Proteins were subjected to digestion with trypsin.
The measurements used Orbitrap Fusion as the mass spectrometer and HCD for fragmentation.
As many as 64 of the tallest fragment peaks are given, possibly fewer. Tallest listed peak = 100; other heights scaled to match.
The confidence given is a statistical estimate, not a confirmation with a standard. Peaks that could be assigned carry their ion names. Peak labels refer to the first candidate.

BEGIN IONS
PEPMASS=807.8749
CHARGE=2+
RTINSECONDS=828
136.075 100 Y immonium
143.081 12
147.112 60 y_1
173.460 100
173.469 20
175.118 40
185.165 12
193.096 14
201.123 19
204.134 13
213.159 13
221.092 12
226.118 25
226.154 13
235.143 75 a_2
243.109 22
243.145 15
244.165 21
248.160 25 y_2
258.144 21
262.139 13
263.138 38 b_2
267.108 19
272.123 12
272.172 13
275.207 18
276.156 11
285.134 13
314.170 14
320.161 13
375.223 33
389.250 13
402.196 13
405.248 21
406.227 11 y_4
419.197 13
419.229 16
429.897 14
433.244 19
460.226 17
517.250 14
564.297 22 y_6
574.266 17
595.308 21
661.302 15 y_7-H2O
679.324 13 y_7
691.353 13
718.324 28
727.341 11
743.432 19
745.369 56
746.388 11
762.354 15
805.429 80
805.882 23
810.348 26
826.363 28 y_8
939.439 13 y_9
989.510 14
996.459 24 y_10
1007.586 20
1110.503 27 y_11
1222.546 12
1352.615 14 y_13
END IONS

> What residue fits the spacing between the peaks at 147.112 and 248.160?
The spacing of 101.048 matches threonine (T), whose residue mass is 101.048.

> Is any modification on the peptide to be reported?
Yes, as follows: oxidation on M8.

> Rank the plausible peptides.
YVNQNGLM[+15.9949]DGTSATK
Conf.: 99%

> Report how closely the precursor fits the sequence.
The theoretical m/z is 807.8750, which gives an error of -0.2 ppm.